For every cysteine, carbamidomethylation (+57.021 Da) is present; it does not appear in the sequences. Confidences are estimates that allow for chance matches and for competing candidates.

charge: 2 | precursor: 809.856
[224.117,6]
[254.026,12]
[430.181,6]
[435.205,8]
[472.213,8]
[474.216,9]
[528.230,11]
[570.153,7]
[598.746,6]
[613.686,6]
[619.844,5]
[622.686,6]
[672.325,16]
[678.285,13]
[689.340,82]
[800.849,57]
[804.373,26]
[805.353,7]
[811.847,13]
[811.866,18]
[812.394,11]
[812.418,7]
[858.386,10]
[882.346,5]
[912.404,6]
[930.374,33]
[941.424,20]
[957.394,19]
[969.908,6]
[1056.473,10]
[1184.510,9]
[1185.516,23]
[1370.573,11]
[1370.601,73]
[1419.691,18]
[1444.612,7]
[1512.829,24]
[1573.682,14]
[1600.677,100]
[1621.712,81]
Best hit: TFWENHDPTQGMR 99%
Calculated mass: 1617.6994 Da; Residues whose order the peaks leave open: T1-F2, P8-M12
Peaks accounted for: 689.340: y6, 804.373: y7, 941.424: y8, 528.230: y9++, 1184.510: y10, 1370.601: y11, 435.205: b3, 678.285: b5, 930.374: b7, 1444.612: b12, 474.216: y4-NH3, 672.325: y6-NH3, 800.849: parent-H2O++

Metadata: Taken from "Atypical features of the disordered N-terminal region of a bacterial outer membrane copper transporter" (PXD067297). In terms of species, the sample is from Caulobacter vibrioides NA1000. Proteolysis was carried out with trypsin. Instrument: timsTOF Pro.